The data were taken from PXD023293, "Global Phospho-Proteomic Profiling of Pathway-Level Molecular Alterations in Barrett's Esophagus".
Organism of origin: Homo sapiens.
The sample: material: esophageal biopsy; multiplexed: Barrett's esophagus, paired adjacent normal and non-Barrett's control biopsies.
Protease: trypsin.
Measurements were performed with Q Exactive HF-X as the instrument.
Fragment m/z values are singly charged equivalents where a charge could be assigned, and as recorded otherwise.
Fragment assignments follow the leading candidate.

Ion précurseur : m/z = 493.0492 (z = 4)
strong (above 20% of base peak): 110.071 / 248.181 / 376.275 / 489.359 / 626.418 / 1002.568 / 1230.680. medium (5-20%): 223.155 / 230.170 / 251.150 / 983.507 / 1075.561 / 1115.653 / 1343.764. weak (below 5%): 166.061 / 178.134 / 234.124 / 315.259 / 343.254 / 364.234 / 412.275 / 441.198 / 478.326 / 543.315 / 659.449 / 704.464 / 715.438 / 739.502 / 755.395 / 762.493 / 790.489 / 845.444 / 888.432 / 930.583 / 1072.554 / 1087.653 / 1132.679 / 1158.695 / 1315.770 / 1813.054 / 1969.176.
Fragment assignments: 110.07 is immonium H, 223.16 is int IH-CO, 230.17 is whole tag, 251.15 is int IH, 364.23 is int IHL, 376.28 is y1, 489.36 is y2, 626.42 is y3, 739.50 is y4, 1230.68 is b6, 1315.77 is a7, 1343.76 is b7, 1969.18 is p
Call: [+229.1629]-ERDQDK[+229.1629]IHLK[+229.1629] - 90%
Chemical formula: C78[13C]12H152N21[15N]3O24; Calculated mass: 1968.1725 Da; Share of listed intensity explained: 69%; Bonds covered: 4 of 9; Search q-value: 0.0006; Order taken from the database: E1-K6